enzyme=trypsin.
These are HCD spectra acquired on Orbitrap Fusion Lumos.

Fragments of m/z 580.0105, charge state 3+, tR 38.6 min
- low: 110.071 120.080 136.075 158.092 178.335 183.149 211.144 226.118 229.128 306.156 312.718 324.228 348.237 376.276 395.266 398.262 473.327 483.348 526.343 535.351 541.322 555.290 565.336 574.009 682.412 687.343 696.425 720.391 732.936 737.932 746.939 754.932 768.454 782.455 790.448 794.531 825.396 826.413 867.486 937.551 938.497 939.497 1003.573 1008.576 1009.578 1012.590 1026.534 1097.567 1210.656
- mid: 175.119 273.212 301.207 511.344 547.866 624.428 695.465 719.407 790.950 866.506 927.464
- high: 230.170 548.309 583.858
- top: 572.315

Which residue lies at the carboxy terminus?
Residue: arginine (R).

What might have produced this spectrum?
{"(+229.16)-APIIAVTRN(+0.98)PQTAR": "99%"}

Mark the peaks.
158.092 [y1-NH3] | 175.119 [y1] | 183.149 [internal-PI-CO] | 211.144 [internal-PI] | 226.118 [internal-PQ] | 229.128 [y2-NH3] | 230.170 [tag ion] | 273.212 [a1] | 301.207 [b1] | 324.228 [internal-PII] | 395.266 [internal-PIIA] | 398.262 [b2] | 483.348 [a3] | 511.344 [b3] | 526.343 [b8^2] | 555.290 [y5-NH3] | 572.315 [y5] | 574.009 [parent-H2O^3] | 583.858 [b9^2] | 624.428 [b4] | 687.343 [y6] | 695.465 [b5] | 719.407 [y13^2] | 737.932 [b12-H2O^2] | 746.939 [b12^2] | 782.455 [b13^2] | 794.531 [b6] | 826.413 [y7-NH3] | 927.464 [y8-NH3] | 1026.534 [y9-NH3] | 1097.567 [y10-NH3] | 1210.656 [y11-NH3]